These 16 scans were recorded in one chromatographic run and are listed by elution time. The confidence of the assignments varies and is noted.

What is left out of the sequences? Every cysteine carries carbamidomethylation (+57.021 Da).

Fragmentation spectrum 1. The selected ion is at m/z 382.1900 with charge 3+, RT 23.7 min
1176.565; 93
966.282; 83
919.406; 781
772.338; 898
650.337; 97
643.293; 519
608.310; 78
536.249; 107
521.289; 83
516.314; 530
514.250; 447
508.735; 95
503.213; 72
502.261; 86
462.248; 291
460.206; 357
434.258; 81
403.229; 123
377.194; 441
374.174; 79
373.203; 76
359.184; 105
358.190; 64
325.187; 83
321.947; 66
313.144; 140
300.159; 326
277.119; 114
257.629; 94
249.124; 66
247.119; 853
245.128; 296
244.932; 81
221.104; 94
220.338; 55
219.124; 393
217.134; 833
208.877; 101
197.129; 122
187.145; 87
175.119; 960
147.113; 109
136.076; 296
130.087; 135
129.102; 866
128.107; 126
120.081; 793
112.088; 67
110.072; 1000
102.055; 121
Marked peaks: [(110.07, "immonium H"), (175.12, "y1"), (772.34, "y5"), (217.13, "internal PF-CO"), (120.08, "immonium F"), (919.41, "y6"), (643.29, "y4"), (514.25, "y3"), (377.19, "y2"), (460.21, "y6++"), (245.13, "internal PF"), (313.14, "y4-H2O++"), (102.06, "immonium E"), (277.12, "internal FE"), (359.18, "y2-H2O"), (508.74, "y7++"), (257.63, "y3++"), (502.26, "b4"), (503.21, "internal PFEE"), (112.09, "immonium R-NH3"), (249.12, "internal FE-CO")]
Leading candidate: KPFEEHW(ox)R
Match probability: 75%
Measured neutral mass: 1143.548 Da

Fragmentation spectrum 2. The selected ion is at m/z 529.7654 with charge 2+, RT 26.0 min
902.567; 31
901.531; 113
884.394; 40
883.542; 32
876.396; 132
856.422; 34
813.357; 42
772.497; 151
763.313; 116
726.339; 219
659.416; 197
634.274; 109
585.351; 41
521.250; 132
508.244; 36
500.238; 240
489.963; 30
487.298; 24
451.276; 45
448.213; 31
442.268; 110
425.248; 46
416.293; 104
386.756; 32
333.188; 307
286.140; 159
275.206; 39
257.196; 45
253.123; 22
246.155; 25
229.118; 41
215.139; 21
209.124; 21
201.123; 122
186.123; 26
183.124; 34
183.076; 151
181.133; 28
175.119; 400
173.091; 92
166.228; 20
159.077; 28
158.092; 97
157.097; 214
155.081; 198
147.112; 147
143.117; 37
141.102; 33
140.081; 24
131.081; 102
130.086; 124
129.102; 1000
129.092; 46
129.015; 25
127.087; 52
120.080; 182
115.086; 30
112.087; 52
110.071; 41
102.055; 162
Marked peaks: [(175.12, "y1"), (333.19, "y3"), (726.34, "b6"), (102.06, "immonium E"), (876.40, "y8"), (521.25, "parent-NH3++"), (763.31, "y7"), (634.27, "y6"), (158.09, "y1-NH3"), (112.09, "immonium R-NH3"), (425.25, "b3"), (813.36, "b7"), (884.39, "b8"), (183.12, "b1"), (448.21, "y4"), (246.16, "y2")]
Leading candidate: (+26)-RLEGEDSAR
Match probability: 85%
Modified residues: an acetaldehyde adduct on the N-terminus | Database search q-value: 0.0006 | Measured neutral mass: 1057.516 Da

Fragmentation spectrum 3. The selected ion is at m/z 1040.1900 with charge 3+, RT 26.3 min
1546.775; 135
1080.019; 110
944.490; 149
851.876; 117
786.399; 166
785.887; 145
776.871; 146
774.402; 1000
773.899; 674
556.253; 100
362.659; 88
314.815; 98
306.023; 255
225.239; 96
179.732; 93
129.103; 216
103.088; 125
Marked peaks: no ion series assigned
Leading candidate: KHESNNVGLLENLSNGVTAGNGDDGLIPQR
Match probability: 20%
Also possible: SAQALVEQMVNEGVNADSIKQASEQLNSR picked at isotope +2 15%
Different peptides fit this precursor.
Measured neutral mass: 3117.548 Da

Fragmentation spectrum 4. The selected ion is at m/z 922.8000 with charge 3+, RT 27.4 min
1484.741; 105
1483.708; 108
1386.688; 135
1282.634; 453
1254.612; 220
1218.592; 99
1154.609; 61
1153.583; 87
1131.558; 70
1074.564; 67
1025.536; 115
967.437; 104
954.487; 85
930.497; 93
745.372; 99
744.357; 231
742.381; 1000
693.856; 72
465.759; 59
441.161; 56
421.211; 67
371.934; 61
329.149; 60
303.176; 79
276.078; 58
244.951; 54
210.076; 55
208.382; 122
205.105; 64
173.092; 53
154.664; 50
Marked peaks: [(742.38, "y15++"), (1282.63, "b12"), (744.36, "b7"), (1386.69, "y14"), (1025.54, "b10"), (745.37, "y6-NH3"), (1218.59, "y12"), (930.50, "y8"), (1153.58, "b11"), (954.49, "b9"), (303.18, "y2"), (693.86, "y14++"), (1131.56, "y11"), (1074.56, "y10"), (421.21, "b8++"), (465.76, "y8++"), (173.09, "internal AT")]
Leading candidate: RATASEQPLAQEPPASGGSPATTKEQR picked at isotope +1
Match probability: 90%
Modified residues: none | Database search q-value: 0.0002 | Measured neutral mass: 2765.378 Da (M+1 peak)

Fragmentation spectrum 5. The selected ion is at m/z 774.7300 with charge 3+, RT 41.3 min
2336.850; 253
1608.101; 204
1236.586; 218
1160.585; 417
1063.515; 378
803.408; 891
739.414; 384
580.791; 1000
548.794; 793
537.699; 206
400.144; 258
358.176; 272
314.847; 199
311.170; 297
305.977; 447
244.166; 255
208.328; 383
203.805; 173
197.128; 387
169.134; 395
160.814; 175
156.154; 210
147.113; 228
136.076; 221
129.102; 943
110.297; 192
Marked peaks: [(580.79, "y11++"), (129.10, "y1-H2O"), (803.41, "y8"), (548.79, "y11-CH4SO++"), (1160.59, "y11"), (169.13, "a2"), (197.13, "b2"), (739.41, "y8-CH4SO"), (1063.52, "y10"), (358.18, "internal PPY"), (147.11, "y1"), (136.08, "immonium Y")]
Leading candidate: VPVN(deam)WSHVNKPPYPALGGNM(ox)K
Match probability: 35%
Also possible: VPVNWSHVN(deam)KPPYPALGGNM(ox)K 25%; VPVNWSHVNKPPYPALGGNM(ox)K picked at isotope +1 25%
Deamidation and a 13C precursor both add about 1 Da.
Measured neutral mass: 2321.168 Da

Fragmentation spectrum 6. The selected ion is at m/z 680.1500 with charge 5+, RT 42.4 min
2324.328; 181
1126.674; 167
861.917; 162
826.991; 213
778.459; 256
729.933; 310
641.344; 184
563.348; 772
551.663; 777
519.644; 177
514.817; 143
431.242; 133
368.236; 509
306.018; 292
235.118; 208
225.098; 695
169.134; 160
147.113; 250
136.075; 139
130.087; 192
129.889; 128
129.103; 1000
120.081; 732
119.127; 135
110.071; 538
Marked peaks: [(551.66, "y15+++"), (563.35, "y10++"), (120.08, "immonium F"), (225.10, "b2"), (110.07, "immonium H"), (368.24, "y6++"), (729.93, "y13++"), (778.46, "y14++"), (826.99, "y15++"), (235.12, "internal PH"), (514.82, "y9++"), (431.24, "internal PPHV")]
Leading candidate: SHSDN(deam)SPNAFKDASSPVPPPHVPPPVPPLRPR picked at isotope +2
Match probability: 25%
Also possible: SHSDNSPN(deam)AFKDASSPVPPPHVPPPVPPLRPR picked at isotope +2 25%; SHSDNSPNAFKDASSPVPPPHVPPPVPPLRPR picked at isotope +3 10%
Deamidation and a 13C precursor both add about 1 Da.
Measured neutral mass: 3395.714 Da (M+2 peak)

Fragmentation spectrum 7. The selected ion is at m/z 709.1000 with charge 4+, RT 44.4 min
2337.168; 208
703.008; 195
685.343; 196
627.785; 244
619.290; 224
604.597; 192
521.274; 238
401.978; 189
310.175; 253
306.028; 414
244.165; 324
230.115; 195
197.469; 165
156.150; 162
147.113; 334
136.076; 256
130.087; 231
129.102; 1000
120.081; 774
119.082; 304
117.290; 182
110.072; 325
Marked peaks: [(129.10, "y1-H2O"), (120.08, "immonium F"), (147.11, "y1"), (110.07, "immonium H"), (136.08, "immonium Y"), (310.18, "y2"), (627.79, "b11++"), (521.27, "y8++"), (130.09, "y1-NH3"), (619.29, "internal PKFDM"), (2337.17, "y20"), (230.12, "b2")]
Leading candidate: TQHETTRDPSTPLPTEPKFDMLYK picked at isotope +1
Match probability: 90%
Modified residues: none | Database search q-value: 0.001 | Measured neutral mass: 2832.371 Da (M+1 peak)

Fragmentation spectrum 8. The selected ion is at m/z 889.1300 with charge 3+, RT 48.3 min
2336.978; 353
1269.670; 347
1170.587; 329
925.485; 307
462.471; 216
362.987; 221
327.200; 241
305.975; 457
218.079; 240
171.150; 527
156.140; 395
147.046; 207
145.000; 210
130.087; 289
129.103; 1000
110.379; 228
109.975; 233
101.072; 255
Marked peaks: [(129.10, "y1-H2O"), (171.15, "a2"), (1269.67, "b11"), (1170.59, "b10"), (130.09, "y1-NH3"), (101.07, "immonium Q"), (327.20, "b3")]
Leading candidate: VVQLDVRDNMVKLNDGSQITYEK picked at isotope +1
Match probability: 55%
Measured neutral mass: 2664.368 Da (M+1 peak)

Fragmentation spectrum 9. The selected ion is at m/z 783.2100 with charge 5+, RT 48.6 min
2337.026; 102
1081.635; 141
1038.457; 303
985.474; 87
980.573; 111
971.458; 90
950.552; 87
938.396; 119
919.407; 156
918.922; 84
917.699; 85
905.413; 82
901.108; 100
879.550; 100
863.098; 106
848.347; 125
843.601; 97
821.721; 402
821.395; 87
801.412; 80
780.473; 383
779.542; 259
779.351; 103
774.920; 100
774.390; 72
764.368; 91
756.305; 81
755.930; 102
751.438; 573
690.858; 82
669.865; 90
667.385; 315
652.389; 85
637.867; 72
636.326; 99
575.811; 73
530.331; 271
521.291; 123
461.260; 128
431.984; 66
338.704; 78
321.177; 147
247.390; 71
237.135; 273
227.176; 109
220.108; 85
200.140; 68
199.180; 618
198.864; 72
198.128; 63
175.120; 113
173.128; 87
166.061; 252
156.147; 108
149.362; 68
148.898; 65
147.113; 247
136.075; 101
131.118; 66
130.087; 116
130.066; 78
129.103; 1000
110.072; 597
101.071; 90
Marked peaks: [(129.10, "y1-H2O"), (199.18, "a2"), (110.07, "immonium H"), (780.47, "y7"), (667.39, "y6"), (530.33, "y5"), (147.11, "y1"), (1081.64, "y10"), (461.26, "b8++"), (130.09, "y1-NH3"), (980.57, "y9"), (227.18, "b2"), (863.10, "b23+++"), (901.11, "b24+++"), (879.55, "y8"), (101.07, "immonium Q"), (200.14, "y2-H2O")]
Leading candidate: LIKDSVQHLQTLTQSGADQHEAWNQTTVIHLQAAK picked at isotope +2
Match probability: 55%
Also possible: LIKDSVQHLQTLTQSGADQHEAWN(deam)QTTVIHLQAAK picked at isotope +1 15%; LIKDSVQHLQTLTQ(deam)SGADQHEAWNQTTVIHLQAAK picked at isotope +1 5%; LIKDSVQHLQ(deam)TLTQSGADQHEAWNQTTVIHLQAAK picked at isotope +1 5%
Deamidation and a 13C precursor both add about 1 Da.
Measured neutral mass: 3911.014 Da (M+2 peak)

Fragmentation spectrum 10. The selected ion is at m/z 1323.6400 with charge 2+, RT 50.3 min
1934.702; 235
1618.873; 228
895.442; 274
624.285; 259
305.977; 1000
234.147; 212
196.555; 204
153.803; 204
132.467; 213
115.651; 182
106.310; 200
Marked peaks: [(895.44, "y8"), (624.29, "y5"), (234.15, "y2")]
Leading candidate: AQTGLDIRESYGQTETGLTCMVSK picked at isotope +1
Match probability: 60%
Measured neutral mass: 2645.265 Da (M+1 peak)

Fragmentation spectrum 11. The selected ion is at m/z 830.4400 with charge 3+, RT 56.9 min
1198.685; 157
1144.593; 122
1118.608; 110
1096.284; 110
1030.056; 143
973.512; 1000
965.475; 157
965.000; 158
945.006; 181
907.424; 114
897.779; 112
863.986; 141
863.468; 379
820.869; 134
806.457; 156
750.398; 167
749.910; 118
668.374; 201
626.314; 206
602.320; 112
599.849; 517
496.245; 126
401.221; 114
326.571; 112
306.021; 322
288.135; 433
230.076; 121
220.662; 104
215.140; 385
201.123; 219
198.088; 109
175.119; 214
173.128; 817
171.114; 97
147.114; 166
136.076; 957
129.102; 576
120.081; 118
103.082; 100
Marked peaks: [(973.51, "y17++"), (136.08, "immonium Y"), (173.13, "a2"), (599.85, "y11++"), (863.47, "y15++"), (201.12, "b2"), (175.12, "y1"), (668.37, "y12++"), (945.01, "y16++"), (965.00, "y17-NH3++"), (1198.69, "y11"), (806.46, "y14++"), (1030.06, "y18++"), (1144.59, "y20++"), (230.08, "internal DN"), (749.91, "y13++"), (171.11, "internal LG")]
Leading candidate: SLDNLGYNLYHPLGSELASIRR picked at isotope +1
Match probability: 90%
Modified residues: none | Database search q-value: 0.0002 | Measured neutral mass: 2488.298 Da (M+1 peak)

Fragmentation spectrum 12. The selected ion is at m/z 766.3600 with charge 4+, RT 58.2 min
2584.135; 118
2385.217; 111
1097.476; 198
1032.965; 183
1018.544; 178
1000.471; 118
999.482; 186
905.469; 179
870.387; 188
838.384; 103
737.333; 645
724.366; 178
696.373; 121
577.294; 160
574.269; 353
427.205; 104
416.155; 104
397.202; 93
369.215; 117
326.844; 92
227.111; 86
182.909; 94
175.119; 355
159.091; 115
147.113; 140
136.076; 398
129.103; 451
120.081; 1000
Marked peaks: [(120.08, "immonium F"), (737.33, "y5"), (136.08, "immonium Y"), (175.12, "y1"), (574.27, "y4"), (1097.48, "b10"), (1032.97, "b18++"), (724.37, "b6"), (577.29, "b5"), (427.21, "y3"), (397.20, "b4-NH3")]
Leading candidate: KGDLYFNSGDLLM(ox)VDHENFIYFHDR picked at isotope +1
Match probability: 80%
Also possible: KGDLYFNSGDLLM(ox)VDHEN(deam)FIYFHDR 5%
Deamidation and a 13C precursor both add about 1 Da.
Measured neutral mass: 3061.411 Da (M+1 peak)

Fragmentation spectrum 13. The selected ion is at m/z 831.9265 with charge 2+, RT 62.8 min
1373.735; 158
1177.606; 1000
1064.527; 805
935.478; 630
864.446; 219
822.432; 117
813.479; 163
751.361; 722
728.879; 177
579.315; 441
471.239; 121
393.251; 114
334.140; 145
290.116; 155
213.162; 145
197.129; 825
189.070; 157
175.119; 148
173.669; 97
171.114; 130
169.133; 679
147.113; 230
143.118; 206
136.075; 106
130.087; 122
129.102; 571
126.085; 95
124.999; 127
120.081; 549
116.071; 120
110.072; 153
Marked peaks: no ion series assigned
Leading candidate: none found
Measured neutral mass: 1661.838 Da

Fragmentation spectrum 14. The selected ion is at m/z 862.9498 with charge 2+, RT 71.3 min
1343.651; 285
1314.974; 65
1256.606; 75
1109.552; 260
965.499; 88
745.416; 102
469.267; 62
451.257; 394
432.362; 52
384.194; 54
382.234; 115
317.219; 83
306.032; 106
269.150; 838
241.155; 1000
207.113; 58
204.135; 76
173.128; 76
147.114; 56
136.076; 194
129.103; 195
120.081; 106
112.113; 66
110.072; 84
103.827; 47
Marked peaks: [(241.16, "a2"), (269.15, "b2"), (451.26, "b4-H2O"), (1343.65, "y14"), (1109.55, "y12"), (129.10, "y1-H2O"), (136.08, "immonium Y"), (382.23, "b3"), (120.08, "immonium F"), (745.42, "y8"), (965.50, "y10"), (317.22, "y3"), (204.14, "y2"), (1256.61, "y13"), (469.27, "b4"), (147.11, "y1")]
Leading candidate: (+26)-EIISFGSGYGGNSLLGK
Match probability: 90%
Modified residues: an acetaldehyde adduct on the N-terminus | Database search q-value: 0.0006 | Measured neutral mass: 1723.885 Da

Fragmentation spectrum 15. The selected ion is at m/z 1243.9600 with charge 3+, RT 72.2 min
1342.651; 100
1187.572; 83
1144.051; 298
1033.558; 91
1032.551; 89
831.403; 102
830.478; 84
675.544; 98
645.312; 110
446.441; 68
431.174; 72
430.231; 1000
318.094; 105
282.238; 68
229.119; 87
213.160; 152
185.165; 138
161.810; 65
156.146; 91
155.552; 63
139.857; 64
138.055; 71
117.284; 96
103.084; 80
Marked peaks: [(430.23, "y4"), (1144.05, "y22++"), (213.16, "b2"), (185.17, "a2"), (645.31, "y6"), (318.09, "internal SDD"), (831.40, "y7"), (1342.65, "y26++"), (229.12, "internal DL")]
Leading candidate: LVSDDLDSSLANLVGNLGIGN(deam)GTTKNDVNWSQPGEK picked at isotope +1
Match probability: 35%
Also possible: LVSDDLDSSLANLVGNLGIGNGTTKNDVN(deam)WSQPGEK picked at isotope +1 10%; LVSDDLDSSLANLVGNLGIGNGTTKN(deam)DVNWSQPGEK picked at isotope +1 5%; LVSDDLDSSLANLVGN(deam)LGIGNGTTKNDVNWSQPGEK picked at isotope +1 5%
Measured neutral mass: 3728.858 Da (M+1 peak)

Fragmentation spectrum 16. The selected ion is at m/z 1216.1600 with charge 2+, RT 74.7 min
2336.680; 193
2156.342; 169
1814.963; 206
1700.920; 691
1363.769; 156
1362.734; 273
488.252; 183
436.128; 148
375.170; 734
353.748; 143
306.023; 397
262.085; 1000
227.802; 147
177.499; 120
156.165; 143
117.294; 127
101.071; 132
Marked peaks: [(262.09, "b2"), (375.17, "b3"), (1700.92, "y15"), (1362.73, "y12"), (1814.96, "y16"), (488.25, "b4"), (101.07, "immonium Q")]
Leading candidate: NM(ox)LLQNPQLAYALLQAQVVMR picked at isotope +1
Match probability: 90%
Modified residues: oxidation on M2 | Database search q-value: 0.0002 | Measured neutral mass: 2430.305 Da (M+1 peak)

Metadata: The biological source of the sample is Homo sapiens. Enzyme used for proteolysis: trypsin. For these measurements the instrument was Q Exactive HF.